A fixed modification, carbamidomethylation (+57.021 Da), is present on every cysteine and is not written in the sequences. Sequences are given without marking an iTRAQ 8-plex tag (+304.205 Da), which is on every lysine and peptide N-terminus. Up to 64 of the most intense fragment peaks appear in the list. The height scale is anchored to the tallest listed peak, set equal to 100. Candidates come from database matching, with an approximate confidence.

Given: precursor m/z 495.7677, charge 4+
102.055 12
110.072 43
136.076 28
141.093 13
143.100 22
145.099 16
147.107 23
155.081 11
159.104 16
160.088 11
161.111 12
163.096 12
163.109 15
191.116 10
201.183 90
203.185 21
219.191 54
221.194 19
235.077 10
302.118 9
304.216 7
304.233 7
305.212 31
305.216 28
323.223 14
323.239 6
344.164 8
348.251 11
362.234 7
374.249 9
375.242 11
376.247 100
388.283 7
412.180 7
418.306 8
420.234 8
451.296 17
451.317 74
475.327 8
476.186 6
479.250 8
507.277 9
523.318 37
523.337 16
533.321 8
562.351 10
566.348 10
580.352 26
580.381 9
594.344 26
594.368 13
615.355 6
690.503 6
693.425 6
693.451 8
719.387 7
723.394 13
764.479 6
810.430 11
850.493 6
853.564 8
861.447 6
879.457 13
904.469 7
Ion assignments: y1 451.317, y2 580.352, y3 693.451, y4 764.479, b1 376.247, b2 523.318, b3 594.344, b4 723.394, b5 810.430, y2-18 562.351, b6-18 879.457, a1 348.251, immonium E 102.055, whole tag 305.212
Peptide: AFAESSM[+15.9949]ATALEK
Probability: 0.99
Other candidates: none in contention
Error: -3.9 ppm; Bonds covered: 9 of 12; Source protein: Isocitrate dehydrogenase [NADP] (Ahy_A07g032256, A0A444YCA5); Precursor neutral mass: 1979.042 Da; Residues the ladder does not order: S6-T9

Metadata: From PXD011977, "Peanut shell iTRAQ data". The biological material was derived from Arachis hypogaea. Recorded for this sample: run type: fraction series; material: shell; extract: high-pH reversed-phase peptide fraction; itraq channels: mixed treatment conditions. The digest was prepared with trypsin. Instrument of acquisition: TripleTOF 5600.